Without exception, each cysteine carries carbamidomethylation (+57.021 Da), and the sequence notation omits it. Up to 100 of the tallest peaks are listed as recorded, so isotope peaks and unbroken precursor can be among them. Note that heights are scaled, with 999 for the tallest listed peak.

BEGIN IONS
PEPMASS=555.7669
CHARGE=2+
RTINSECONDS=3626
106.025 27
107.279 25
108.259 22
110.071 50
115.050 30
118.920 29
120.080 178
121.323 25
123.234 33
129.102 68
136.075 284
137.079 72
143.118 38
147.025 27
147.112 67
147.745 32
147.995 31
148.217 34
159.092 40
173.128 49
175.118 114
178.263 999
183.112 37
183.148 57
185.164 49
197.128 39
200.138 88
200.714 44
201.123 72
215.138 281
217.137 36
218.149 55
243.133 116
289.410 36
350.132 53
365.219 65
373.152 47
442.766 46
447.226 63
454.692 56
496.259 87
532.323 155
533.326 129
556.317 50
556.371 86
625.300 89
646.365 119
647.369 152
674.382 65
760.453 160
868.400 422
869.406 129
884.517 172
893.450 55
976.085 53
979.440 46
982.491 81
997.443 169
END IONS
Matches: {"LEGWEMFAK": "almost certain, 99%"}
PTMs: none; Monoisotopic mass: 1109.5216 Da; Precursor error: -2.1 ppm; Intensity explained: 35%; Source protein: NADH dehydrogenase [ubiquinone] 1 alpha subcomplex subunit 11 (NDUFA11, A0A0A0MU92); Location: 130-138; Precursor neutral mass: 1109.519 Da
What each peak is: y1 (147.112); y2 (218.149); y3 (365.219); y4 (496.259); y5 (625.300); y7 (868.400); y8 (997.443); b2 (243.133); y1-18 (129.102); y2-18 (200.138); y2-17 (201.123); y8-18 (979.440); a2 (215.138); EGW internal (373.152); imm. F (120.080); imm. W (159.092); y7 isotope (869.406)

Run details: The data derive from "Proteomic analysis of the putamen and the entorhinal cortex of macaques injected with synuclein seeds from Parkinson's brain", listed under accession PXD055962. Digested with trypsin. Setup: Orbitrap Fusion Lumos, HCD.